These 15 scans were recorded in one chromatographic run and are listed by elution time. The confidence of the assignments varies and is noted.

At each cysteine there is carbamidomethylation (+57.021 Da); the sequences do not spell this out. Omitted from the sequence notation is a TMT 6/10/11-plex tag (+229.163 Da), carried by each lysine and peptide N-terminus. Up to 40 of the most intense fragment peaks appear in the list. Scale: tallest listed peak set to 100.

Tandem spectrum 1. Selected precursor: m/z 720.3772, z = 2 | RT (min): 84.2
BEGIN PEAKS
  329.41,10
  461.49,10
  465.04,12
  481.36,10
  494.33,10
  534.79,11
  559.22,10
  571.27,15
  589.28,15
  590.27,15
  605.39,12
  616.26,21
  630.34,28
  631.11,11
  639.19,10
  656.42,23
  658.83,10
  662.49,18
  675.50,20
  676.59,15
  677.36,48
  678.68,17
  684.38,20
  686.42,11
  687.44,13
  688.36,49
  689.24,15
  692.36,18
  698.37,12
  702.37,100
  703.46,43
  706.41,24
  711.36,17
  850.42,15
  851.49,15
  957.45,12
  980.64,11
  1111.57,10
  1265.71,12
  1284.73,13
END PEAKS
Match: VMEYEN[Deamidated]RIR 0.50; else VMEYENR[Deamidated]IR 0.40
The doubt is over which residue is modified.
Species: Mus musculus
Marked peaks under the best match: y5 = 688.36; prec-H2O²⁺ = 711.36; b3-H2O = 571.27; b3 = 589.28; y5 isotope = 689.24; y6 = 851.49; b8 = 1265.71; y7 = 980.64; b1 = 329.41; y8 = 1111.57; y4 = 559.22

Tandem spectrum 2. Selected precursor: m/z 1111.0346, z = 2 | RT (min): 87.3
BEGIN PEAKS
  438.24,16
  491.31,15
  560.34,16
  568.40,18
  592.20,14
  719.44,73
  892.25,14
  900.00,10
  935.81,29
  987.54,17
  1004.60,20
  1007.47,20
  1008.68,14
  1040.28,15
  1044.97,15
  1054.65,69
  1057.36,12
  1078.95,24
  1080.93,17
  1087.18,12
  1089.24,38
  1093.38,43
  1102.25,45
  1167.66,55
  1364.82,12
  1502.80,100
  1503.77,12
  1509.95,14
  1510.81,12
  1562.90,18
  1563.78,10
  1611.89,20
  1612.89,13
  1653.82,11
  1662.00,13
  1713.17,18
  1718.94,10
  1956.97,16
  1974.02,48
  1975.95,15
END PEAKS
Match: SGETN[Deamidated]GYLDGTQAEPAAGPR 0.50
Marked peaks: y15 = 1502.80; b5 = 719.44; y11 = 1054.65; b9 = 1167.66; prec-H2O²⁺ = 1102.25; y6 = 568.40; y15 isotope = 1503.77; b14 = 1653.82; y17 = 1718.94

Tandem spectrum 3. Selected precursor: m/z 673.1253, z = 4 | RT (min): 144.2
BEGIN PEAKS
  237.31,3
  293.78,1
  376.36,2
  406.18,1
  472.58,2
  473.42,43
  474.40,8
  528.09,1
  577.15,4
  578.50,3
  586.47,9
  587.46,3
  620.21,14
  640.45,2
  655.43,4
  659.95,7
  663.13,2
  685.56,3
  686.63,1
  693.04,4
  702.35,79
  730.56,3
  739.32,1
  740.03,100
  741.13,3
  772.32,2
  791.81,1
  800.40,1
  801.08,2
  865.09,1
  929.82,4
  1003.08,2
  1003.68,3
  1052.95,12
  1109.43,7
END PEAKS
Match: CVSSTPAGSIEAQARVQVLEK with an M+1 precursor 0.65
Marked peaks: b11²⁺ = 659.95

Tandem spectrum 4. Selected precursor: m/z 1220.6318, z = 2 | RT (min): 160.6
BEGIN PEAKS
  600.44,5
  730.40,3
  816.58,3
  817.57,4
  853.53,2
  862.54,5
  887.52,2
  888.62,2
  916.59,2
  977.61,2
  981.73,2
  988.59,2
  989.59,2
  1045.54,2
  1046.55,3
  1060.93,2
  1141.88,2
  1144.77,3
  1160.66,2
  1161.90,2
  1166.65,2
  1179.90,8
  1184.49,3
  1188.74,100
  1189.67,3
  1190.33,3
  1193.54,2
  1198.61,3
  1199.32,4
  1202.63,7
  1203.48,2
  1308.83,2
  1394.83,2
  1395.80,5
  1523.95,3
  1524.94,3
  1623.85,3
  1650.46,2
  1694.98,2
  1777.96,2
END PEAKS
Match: NPSAM[Oxidation]AVESFTATAPFVQIGR with an M+1 precursor 0.90
Explained intensity: 12%
Species: Mus musculus
Marked peaks: b6 = 817.57; a13 = 1524.94; y14 = 1523.95; y7 = 816.58; b14 = 1623.85; y11 = 1160.66; b8 = 1045.54; b7 = 916.59; y9 = 988.59; y8 = 887.52

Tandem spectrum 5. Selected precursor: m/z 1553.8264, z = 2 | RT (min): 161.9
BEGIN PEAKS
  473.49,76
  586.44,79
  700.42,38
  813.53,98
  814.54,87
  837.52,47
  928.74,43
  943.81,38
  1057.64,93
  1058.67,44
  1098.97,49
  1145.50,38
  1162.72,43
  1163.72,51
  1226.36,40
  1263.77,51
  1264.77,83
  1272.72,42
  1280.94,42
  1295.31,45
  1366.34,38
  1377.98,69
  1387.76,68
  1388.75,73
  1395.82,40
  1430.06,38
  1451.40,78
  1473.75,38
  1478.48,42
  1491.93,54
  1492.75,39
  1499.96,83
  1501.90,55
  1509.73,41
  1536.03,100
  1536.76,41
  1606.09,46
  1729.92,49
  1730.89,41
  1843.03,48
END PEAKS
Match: EITQIQDTNDINDITYADLNLPK with an M+1 precursor 0.98
Explained intensity: 46%
Marked peaks: y5 = 813.53; b7 = 1057.64; y3 = 586.44; y2 = 473.49; b10 isotope = 1388.75; b10 = 1387.76; y11 = 1491.93; y9 = 1263.77; b13 = 1729.92; b14 = 1843.03; y12 = 1606.09; b7 isotope = 1058.67; y8 = 1162.72; y6 = 928.74; b9 = 1272.72; b13 isotope = 1730.89; y11 isotope = 1492.75; y4 = 700.42

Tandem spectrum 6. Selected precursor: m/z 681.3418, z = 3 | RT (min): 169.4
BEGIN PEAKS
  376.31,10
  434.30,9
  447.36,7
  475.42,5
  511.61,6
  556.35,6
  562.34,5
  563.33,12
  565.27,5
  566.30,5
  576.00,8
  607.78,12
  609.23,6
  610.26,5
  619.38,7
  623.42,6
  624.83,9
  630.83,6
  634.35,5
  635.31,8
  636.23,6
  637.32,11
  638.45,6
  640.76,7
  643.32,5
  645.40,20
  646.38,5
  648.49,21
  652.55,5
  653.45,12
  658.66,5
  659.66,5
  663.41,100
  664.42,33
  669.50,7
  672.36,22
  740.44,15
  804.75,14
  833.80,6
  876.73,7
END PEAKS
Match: LAFELFAEEQAEGSDR with an M+1 precursor 0.75
Marked peaks: b4-H2O = 672.36; b12²⁺ = 804.75; y5 = 563.33; y4 = 434.30; b8²⁺ = 576.00; y6 = 634.35

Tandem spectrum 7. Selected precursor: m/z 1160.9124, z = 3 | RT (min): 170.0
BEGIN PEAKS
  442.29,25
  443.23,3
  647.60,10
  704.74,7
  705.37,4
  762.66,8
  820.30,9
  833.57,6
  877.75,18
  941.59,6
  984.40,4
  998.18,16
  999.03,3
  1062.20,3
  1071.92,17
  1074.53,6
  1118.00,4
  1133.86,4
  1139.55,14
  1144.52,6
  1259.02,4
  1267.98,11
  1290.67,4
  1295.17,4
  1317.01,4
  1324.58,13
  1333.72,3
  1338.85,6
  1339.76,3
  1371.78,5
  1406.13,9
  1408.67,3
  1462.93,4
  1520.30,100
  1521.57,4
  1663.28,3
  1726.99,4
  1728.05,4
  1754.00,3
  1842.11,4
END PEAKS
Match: QWN[Deamidated]YKDDDDDQLFYTQLYLDPGLR 0.45; else QWNYKDDDDDQLFYTQLYLDPGLR with an M+1 precursor 0.20; else Q[Deamidated]WNYKDDDDDQLFYTQLYLDPGLR 0.15; else QWNYKDDDDDQ[Deamidated]LFYTQLYLDPGLR 0.05
A deamidated peptide is hard to tell from a heavier isotope of the unmodified one.
Species: Mus musculus
Marked peaks under the best match: b20²⁺ = 1520.30; y4 = 442.29; b10²⁺ = 877.75; b13²⁺ = 1071.92; b12²⁺ = 998.18; b17²⁺ = 1324.58; b16²⁺ = 1267.98; b9²⁺ = 820.30; b18²⁺ = 1406.13; y11 = 1338.85; y7 = 833.57; b14-H2O²⁺ = 1144.52; y9 = 1074.53; y21³⁺ = 941.59; y14 = 1726.99; b19²⁺ = 1462.93; b7²⁺ = 705.37; y15 = 1842.11; y14 isotope = 1728.05; y4 isotope = 443.23; y11 isotope = 1339.76

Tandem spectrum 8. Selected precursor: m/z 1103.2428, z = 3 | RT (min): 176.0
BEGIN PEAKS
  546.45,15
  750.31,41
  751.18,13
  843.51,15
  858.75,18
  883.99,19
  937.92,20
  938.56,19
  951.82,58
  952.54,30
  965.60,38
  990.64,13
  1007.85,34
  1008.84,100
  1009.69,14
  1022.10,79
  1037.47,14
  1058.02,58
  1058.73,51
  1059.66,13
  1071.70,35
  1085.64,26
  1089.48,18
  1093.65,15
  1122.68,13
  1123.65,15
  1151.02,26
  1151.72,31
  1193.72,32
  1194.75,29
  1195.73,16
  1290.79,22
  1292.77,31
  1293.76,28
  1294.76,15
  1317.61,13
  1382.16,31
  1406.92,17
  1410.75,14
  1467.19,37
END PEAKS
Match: KGGFSFSTLDCGWIVADCTAEGLK with an M+1 precursor 0.90
Explained intensity: 38%
Species: Mus musculus
Marked peaks: b15²⁺ = 1058.02; b13²⁺ = 951.82; b10²⁺ = 750.31; y7 or b14²⁺ = 1007.85; y9 = 1193.72; y10 = 1292.77; b7-H2O = 1151.72; y9 isotope = 1194.75; y10 isotope = 1293.76; b17²⁺ = 1151.02; b12²⁺ = 858.75; y3 = 546.45; y8 = 1122.68; y7-NH3 = 990.64

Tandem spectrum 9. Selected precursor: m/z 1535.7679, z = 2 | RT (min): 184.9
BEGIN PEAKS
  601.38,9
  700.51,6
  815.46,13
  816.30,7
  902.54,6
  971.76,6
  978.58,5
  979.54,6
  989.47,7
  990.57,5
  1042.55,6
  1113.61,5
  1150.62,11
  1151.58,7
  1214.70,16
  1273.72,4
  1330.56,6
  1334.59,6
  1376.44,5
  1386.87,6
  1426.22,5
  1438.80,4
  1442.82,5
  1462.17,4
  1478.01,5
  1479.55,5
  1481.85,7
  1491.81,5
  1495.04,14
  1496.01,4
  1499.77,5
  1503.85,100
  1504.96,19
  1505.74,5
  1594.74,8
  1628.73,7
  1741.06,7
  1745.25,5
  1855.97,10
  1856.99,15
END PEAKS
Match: EIEVDSSPSVLEILDTAGTEQFASM[Oxidation]R with an M+1 precursor 0.90
Explained intensity: 27%
Marked peaks: y11 = 1214.70; b5 = 815.46; b15 = 1855.97; b3 = 601.38; b14 = 1741.06; b5 isotope = 816.30; b7 = 989.47; y9 = 1042.55; b4 = 700.51; b6 = 902.54; y10 = 1113.61; y13 = 1442.82; b7 isotope = 990.57

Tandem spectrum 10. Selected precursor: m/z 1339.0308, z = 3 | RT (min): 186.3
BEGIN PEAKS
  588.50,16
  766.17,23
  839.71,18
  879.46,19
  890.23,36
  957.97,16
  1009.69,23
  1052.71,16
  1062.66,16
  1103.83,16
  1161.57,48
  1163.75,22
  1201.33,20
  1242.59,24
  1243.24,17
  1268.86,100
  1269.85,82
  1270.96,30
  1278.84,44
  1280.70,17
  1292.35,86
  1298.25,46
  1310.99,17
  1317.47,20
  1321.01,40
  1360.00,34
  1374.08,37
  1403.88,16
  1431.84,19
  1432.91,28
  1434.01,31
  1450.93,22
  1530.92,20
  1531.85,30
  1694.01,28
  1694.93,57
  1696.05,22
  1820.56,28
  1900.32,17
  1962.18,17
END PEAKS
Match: GFFNALHSELGQYPGITFCN[Deamidated]VYPGPVQSDIVK with an M+1 precursor 0.65; else GFFNALHSELGQYPGITFCNVYPGPVQSDIVK with an M+2 precursor 0.15
A deamidated peptide is hard to tell from a heavier isotope of the unmodified one.
Species: Mus musculus
Marked peaks under the best match: y10 = 1268.86; b21²⁺ = 1292.35; y10 isotope = 1269.85; y19²⁺ = 1161.57; b22²⁺ = 1374.08; b13 = 1694.01; y20²⁺ or b20²⁺ = 1242.59; b12²⁺ or y12²⁺ = 766.17; b24²⁺ = 1450.93; y12 or b12 = 1530.92; y11 = 1431.84; b6 = 879.46; y3 = 588.50; b8 or y18-H2O²⁺ = 1103.83

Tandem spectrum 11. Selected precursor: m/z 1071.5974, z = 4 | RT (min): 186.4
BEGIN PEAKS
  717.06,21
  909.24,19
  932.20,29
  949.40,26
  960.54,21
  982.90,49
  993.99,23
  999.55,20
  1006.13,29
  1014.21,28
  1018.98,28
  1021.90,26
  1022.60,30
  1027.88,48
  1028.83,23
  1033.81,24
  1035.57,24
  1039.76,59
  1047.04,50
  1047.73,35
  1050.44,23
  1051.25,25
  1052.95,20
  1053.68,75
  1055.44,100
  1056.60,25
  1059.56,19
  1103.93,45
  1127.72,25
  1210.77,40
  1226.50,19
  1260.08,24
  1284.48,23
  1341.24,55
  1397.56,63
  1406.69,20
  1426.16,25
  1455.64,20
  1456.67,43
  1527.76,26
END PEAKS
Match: M[Oxidation]VVTAVGVNSQTGIIFTLLGAGGEEEEKKDEK with an M+1 precursor 0.85
Explained intensity: 34%
Species: Mus musculus
Marked peaks: y19²⁺ = 1397.56; y18²⁺ = 1341.24; y13²⁺ = 1047.04; b17²⁺ = 982.90; y14²⁺ = 1103.93; y16²⁺ = 1210.77; b16²⁺ or y19³⁺ = 932.20; y20²⁺ = 1426.16; b30³⁺ = 1260.08; y17²⁺ = 1284.48; b12²⁺ = 717.06; y4-NH3 = 960.54

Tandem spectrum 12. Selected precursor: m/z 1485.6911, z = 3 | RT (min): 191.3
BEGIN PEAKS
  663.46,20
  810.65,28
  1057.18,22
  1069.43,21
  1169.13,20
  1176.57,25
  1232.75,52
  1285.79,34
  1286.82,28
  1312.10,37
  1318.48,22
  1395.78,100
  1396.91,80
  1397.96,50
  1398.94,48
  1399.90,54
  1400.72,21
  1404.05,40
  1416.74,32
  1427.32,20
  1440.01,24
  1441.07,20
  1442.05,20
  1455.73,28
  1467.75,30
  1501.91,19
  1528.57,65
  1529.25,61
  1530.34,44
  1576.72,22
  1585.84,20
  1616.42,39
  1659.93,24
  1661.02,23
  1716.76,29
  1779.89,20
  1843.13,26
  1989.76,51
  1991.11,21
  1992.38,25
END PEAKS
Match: VNVEVSAEDLLTCCGIQCGDGCN[Deamidated]GGYPSGAWSFWTK with an M+1 precursor 0.45; else VNVEVSAEDLLTCCGIQCGDGCNGGYPSGAWSFWTK with an M+2 precursor 0.40
A deamidated peptide is hard to tell from a heavier isotope of the unmodified one.
Species: Mus musculus
Marked peaks under the best match: y10 = 1395.78; y10 isotope = 1396.91; y25²⁺ = 1528.57; b34²⁺ = 1989.76; b10 = 1285.79; y4 = 810.65; b10 isotope = 1286.82; y31²⁺ = 1843.13; b25-H2O²⁺ = 1440.01; b13 = 1659.93; b13 isotope = 1661.02; y22²⁺ = 1318.48; y19²⁺ = 1169.13; y3 = 663.46

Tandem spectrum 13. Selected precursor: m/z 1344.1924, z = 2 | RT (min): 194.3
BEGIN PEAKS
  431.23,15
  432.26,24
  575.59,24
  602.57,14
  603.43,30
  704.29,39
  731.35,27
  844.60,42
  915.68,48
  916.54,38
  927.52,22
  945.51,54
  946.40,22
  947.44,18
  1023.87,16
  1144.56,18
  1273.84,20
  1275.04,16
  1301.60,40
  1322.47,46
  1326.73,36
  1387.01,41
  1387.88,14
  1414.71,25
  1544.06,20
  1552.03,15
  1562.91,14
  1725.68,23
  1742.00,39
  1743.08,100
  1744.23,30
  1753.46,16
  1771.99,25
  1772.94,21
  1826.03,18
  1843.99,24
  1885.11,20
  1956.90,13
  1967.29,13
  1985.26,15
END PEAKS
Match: SDGNQLTPEEIENDLVTVVTQR with an M+1 precursor 0.99
Explained intensity: 49%
Species: Mus musculus
Marked peaks: b7 = 945.51; y8 = 915.68; b6 = 844.60; y12 = 1387.01; y15 = 1742.00; b4 = 603.43; b5 = 731.35; b14 = 1771.99; b2 = 432.26; a4 = 575.59; b7-H2O = 927.52; b7 isotope = 946.40; b14 isotope = 1772.94; b15 = 1885.11; y11 = 1273.84; y16-NH3 = 1826.03; y10 = 1144.56; y11 isotope = 1275.04; y12 isotope = 1387.88; y5 = 602.57

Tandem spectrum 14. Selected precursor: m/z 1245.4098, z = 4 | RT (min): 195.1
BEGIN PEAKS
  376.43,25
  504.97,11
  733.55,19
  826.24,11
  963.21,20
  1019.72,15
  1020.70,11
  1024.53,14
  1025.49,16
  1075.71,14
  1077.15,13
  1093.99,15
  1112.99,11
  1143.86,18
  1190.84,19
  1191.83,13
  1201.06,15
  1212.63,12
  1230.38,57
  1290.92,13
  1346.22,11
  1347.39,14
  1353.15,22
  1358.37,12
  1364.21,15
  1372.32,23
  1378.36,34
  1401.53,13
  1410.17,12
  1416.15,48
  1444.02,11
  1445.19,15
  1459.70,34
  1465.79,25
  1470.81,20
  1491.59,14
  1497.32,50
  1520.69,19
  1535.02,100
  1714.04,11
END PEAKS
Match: none found

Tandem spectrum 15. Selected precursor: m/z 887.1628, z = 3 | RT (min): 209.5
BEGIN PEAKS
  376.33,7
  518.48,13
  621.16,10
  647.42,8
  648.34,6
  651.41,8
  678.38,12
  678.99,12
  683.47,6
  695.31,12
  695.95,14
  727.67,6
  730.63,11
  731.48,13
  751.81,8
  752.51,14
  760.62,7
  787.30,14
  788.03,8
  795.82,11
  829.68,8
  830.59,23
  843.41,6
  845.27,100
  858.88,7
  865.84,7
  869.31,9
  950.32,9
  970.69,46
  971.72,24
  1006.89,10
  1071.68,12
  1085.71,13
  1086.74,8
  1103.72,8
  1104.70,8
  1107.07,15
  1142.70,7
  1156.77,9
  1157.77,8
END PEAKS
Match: VGALIFCLHDFADPLLEAAK with an M+1 precursor 0.99
Explained intensity: 65%
Species: Mus musculus
Marked peaks: b13²⁺ = 845.27; y7 = 970.69; y7 isotope = 971.72; b6 = 830.59; b18²⁺ = 1107.07; b12²⁺ = 787.30; y8 = 1085.71; y3 = 518.48; b10²⁺ = 678.38; b9²⁺ = 621.16; b16²⁺ = 1006.89; b15²⁺ = 950.32; y9 = 1156.77; b8 = 1103.72; y4 = 647.42; y8 isotope = 1086.74; y9 isotope = 1157.77; y5 = 760.62; y1 = 376.33; b5 = 683.47

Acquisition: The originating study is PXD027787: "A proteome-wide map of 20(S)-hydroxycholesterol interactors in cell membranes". Species sampled: Mus musculus. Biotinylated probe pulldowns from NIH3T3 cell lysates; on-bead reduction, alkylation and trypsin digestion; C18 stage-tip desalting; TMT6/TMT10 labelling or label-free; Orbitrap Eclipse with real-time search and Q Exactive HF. The sample: strain: NIH3T3; material: cell lysate; extract: biotinylated 20(S)-hydroxycholesterol probe pulldown; method: TMT10plex labelling, real-time search. Enzyme used for proteolysis: trypsin. The fragmentation method was CID. Low-resolution MS/MS; allow 0.5 m/z on fragment masses.